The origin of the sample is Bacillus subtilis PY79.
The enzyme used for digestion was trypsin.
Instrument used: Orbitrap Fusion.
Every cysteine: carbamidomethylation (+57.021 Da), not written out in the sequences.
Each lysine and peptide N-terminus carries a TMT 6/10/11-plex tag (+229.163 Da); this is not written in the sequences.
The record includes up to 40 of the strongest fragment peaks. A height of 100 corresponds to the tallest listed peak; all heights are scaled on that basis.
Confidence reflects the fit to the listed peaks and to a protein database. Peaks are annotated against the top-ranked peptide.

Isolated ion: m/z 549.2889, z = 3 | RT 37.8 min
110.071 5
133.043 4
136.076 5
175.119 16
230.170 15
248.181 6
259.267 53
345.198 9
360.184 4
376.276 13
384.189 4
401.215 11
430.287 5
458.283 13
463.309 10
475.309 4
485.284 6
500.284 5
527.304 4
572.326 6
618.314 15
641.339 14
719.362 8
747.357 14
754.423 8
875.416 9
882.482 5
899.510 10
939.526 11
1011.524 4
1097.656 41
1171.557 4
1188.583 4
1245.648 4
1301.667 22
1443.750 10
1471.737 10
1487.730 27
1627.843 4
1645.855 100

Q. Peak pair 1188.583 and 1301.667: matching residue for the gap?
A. Spacing 113.084 -> leucine or isoleucine (L/I), residue mass 113.084.

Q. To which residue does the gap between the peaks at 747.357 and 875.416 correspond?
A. The residue mass of glutamine (Q) is 128.059, which matches the gap of 128.059.

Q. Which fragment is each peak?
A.
133.043: immonium C(cam)
175.119: y1
230.170: intact tag
345.198: b1
384.189: y3-NH3
401.215: y3
430.287: a2
458.283: b2
618.314: b3
641.339: y5-NH3
719.362: a4
747.357: b4
754.423: y6-NH3
875.416: b5
882.482: y7-NH3
899.510: y7
1011.524: y8-NH3
1171.557: y9-NH3
1188.583: y9
1245.648: b8
1301.667: y10
1443.750: a10
1471.737: b10
1645.855: p

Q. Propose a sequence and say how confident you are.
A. DICEQLTRPER
Probability correct: 99%

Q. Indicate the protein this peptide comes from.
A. Uncharacterized protein YdcI (ydcI, O31489), residues 615 to 625.